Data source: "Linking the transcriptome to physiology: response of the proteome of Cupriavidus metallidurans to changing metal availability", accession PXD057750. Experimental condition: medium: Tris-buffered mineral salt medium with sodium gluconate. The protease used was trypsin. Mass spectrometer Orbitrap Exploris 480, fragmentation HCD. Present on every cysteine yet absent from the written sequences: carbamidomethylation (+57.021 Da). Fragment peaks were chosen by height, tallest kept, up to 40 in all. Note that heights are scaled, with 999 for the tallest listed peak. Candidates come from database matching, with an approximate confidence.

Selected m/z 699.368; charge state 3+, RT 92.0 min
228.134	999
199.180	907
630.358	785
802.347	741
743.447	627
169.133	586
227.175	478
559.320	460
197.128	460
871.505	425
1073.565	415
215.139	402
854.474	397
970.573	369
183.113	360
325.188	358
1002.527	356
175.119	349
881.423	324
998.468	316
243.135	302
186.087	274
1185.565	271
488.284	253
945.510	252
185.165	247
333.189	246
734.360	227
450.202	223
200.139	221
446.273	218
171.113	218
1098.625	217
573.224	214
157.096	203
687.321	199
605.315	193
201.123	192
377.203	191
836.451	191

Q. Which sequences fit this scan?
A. {"LLEDTDDPVQVQLAANQVK": 0.99}

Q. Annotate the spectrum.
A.
169.133	int. PV-CO
186.087	int. AN
197.128	int. PV
199.180	a2
200.139	int. VQ-CO
215.139	int. LE-CO
227.175	b2
228.134	int. VQ
243.135	int. LE
325.188	int. PVQ
488.284	y4
559.320	y5
630.358	y6
687.321	b6
743.447	y7
802.347	b7
854.474	y8-NH3
871.505	y8
970.573	y9
998.468	b9
1098.625	y10

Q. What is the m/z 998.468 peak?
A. That peak, m/z 998.468, is b9: the first 9 residues (LLEDTDDPV), charge 1+.

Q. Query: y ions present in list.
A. y4, y5, y6, y7, y8, y9 and y10.